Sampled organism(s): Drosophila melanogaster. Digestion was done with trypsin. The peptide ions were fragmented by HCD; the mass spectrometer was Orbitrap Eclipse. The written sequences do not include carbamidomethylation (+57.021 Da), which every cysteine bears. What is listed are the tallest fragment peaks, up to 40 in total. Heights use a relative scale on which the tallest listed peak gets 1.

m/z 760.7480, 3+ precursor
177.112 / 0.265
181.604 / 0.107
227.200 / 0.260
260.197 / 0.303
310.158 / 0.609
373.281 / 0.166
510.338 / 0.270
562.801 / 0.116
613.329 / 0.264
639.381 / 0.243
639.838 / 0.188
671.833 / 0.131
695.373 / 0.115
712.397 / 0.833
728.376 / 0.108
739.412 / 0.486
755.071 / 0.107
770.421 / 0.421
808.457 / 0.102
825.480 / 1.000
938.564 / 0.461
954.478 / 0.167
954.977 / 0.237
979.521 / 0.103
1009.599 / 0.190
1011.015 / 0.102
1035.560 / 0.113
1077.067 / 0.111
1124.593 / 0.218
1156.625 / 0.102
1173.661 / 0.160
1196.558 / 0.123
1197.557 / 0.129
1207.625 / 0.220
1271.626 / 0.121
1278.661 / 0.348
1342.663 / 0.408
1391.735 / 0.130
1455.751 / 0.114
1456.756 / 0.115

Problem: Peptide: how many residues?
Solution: Its length is 18 residues.

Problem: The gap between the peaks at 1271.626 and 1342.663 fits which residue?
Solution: A difference of 71.037 is observed; it matches alanine (A), residue mass 71.037.

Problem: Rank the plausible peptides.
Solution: KGENLAVLIAM[+15.9949]K[+226.0776]MEHILK
Assignment confidence: fairly high, 90%

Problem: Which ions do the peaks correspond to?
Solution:
- 260.197: y2
- 373.281: y3
- 510.338: y4
- 639.381: y5
- 770.421: y6
- 1124.593: y7
- 562.801: y7++
- 1271.626: y8
- 1342.663: y9
- 671.833: y9++
- 1455.751: y10
- 728.376: y10++
- 613.329: b6
- 712.397: b7
- 825.480: b8
- 938.564: b9
- 1009.599: b10
- 1156.625: b11
- 954.478: b15++
- 1011.015: b16++
- 1207.625: y8-CH4SO
- 1278.661: y9-CH4SO
- 639.838: y9-CH4SO++
- 695.373: b7-NH3
- 808.457: b8-NH3
- 739.412: prec-CH4SO+++
- 755.071: prec-NH3+++
- 954.977: b15++ iso1
- 1456.756: y10 iso1

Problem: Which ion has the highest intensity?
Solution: The annotation at m/z 825.480 is b8, which stands for the first 8 residues (KGENLAVL), charge 1+.

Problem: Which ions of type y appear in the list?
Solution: y2, y3, y4, y5, y6, y7, y8, y9 and y10.

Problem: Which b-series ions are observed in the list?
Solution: b6, b7, b8, b9, b10, b11, b15 and b16.